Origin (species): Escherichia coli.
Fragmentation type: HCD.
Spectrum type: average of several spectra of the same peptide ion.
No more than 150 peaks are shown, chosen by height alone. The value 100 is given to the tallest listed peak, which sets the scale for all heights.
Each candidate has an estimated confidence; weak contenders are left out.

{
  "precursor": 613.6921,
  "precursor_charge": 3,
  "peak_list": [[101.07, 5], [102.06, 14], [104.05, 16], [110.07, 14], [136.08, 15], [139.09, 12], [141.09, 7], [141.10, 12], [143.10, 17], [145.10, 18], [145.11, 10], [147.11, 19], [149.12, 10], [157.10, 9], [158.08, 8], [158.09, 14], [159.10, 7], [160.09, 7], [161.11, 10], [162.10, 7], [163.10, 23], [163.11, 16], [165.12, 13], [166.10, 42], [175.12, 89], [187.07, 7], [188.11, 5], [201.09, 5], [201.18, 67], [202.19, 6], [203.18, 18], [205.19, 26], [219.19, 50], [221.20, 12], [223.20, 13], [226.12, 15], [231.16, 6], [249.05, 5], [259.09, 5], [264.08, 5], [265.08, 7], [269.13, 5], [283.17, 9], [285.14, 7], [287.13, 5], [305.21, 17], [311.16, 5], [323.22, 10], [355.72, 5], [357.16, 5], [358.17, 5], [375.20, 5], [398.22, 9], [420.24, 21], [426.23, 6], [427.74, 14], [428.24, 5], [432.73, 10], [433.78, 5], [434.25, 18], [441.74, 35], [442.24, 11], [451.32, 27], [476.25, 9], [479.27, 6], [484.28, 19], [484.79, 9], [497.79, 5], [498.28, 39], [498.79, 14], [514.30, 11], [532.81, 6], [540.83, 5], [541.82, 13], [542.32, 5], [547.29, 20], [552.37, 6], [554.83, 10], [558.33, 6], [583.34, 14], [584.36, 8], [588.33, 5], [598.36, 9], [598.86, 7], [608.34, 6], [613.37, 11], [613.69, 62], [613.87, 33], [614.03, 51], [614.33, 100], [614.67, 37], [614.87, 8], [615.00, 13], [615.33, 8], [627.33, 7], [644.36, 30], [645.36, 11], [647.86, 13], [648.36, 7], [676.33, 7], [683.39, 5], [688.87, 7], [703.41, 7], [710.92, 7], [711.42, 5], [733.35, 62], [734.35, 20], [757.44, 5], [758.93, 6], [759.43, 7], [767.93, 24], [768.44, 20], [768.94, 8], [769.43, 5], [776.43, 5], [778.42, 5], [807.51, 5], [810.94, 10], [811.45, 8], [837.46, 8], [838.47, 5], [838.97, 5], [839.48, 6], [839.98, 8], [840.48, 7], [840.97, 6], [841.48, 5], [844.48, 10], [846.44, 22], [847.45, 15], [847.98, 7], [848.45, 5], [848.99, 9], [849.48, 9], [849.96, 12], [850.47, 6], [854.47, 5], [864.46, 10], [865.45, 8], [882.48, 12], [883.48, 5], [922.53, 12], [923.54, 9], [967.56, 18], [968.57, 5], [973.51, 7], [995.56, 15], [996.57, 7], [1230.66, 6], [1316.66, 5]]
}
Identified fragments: 101.07 -> imm(Q); 102.06 -> imm(E); 104.05 -> imm(M); 158.09 -> y1-NH3; 175.12 -> y1; 305.21 -> whole tag; 357.16 -> PQM internal; 426.23 -> SLPQ internal; 433.78 -> b2++; 434.25 -> b1; 532.81 -> b4-H2O++; 541.82 -> b4++; 542.32 -> b4++ 13C; 547.29 -> y4; 598.36 -> b5++; 598.86 -> b5++ 13C; 613.69 -> prec+++; 614.03 -> prec+++ 13C; 627.33 -> y5-NH3; 644.36 -> y5; 645.36 -> y5 13C; 703.41 -> y9++; 710.92 -> b7++; 711.42 -> b7++ 13C; 757.44 -> y6; 767.93 -> b8-NH3++; 768.44 -> b8-NH3++ 13C; 768.94 -> b8-NH3++ 13C2; 769.43 -> b8-NH3++ 13C3; 776.43 -> b8++; 844.48 -> y7; 973.51 -> y8
First choice: [iTRAQ8plex]-EK[iTRAQ8plex]ESLPQMLR (confidence 99%)
Modified residues: an iTRAQ 8-plex tag on the N-terminus and an iTRAQ 8-plex tag on K2 | Chemical formula: C66[13C]14H139N21[15N]2O23S | Theoretical neutral mass: 1838.0545 Da | Backbone bonds with an ion: 9 of 9 | Source protein: Glycerol-3-phosphate acyltransferase (plsB, P0A7A7) | Species: Escherichia coli